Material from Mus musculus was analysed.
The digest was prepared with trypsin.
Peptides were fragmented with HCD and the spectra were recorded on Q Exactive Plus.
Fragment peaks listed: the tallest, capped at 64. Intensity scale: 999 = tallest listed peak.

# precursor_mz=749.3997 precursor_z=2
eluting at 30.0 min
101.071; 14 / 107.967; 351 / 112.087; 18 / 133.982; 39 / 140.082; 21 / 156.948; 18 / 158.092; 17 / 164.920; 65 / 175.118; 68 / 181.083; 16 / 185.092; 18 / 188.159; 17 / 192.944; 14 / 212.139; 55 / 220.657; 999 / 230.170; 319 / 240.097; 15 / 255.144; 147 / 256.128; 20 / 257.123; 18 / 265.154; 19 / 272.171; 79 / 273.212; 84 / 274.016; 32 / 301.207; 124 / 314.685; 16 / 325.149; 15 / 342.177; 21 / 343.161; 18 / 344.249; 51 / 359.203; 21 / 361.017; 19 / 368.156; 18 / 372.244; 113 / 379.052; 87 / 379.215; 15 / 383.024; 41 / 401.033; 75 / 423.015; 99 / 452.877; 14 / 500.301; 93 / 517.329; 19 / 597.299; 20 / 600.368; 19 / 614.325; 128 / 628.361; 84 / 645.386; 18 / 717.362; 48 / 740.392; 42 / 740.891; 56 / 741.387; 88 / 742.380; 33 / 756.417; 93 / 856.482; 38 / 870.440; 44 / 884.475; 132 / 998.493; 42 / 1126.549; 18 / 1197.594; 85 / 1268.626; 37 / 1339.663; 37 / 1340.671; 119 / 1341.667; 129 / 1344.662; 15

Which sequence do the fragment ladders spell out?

Precursor: m/z 749.3997; charge: 2+; neutral mass: 1496.785 Da.

With water plus a proton (19.018) as the starting point, the y ladder from the C-terminus reads:
y1 175.118: +156.100 = R
y2 272.171: +97.053 = P
y3 359.203: +87.032 = S
y(n) 614.325: +255.122 = a stretch of undetermined residues
y(n) 742.380: +128.055 = Q
y(n) 870.440: +128.060 = Q
y(n) 998.493: +128.053 = Q
y(n) 1126.549: +128.056 = Q
y(n) 1197.594: +71.045 = A
Going from the last y ion to the whole peptide (MH+): 300.20 = A with the terminal +229.16

b ladder, starting at 1.007 for a proton, read from the N-terminus:
b1 301.207: +300.200 = A with the terminal +229.16
b2 372.244: +71.037 = A
b3 500.301: +128.057 = Q
b4 628.361: +128.060 = Q
b5 756.417: +128.056 = Q
b6 884.475: +128.058 = Q

So far the sequence reads (tmt)-AAQQQQ<255.122>SPR, with masses in place of the unread parts.

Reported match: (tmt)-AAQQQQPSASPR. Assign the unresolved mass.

- PSA: calculated 255.122, observed 255.122
Its calculated mass is 1496.790 Da, and the precursor gives 1496.785.

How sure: 99%
Annotation: 230.170 cleaved tag; 255.144 y2-17; 884.475 b6; 614.325 y6; 301.207 b1; 372.244 b2; 756.417 b5; 500.301 b3; 741.387 precursor-17^2 13C; 1197.594 y11; 628.361 b4; 273.212 a1; 272.171 y2; 175.118 y1; 740.891 precursor-17^2; 344.249 a2; 870.440 y8; 740.392 precursor-18^2; 998.493 y9; 856.482 a6; 742.380 y7; 342.177 y3-17; 359.203 y3; 597.299 y6-17; 256.128 internal PSA; 600.368 a4; 1126.549 y10; 343.161 internal PSAS; 112.087 imm(R-17); 158.092 y1-17; 101.071 imm(Q)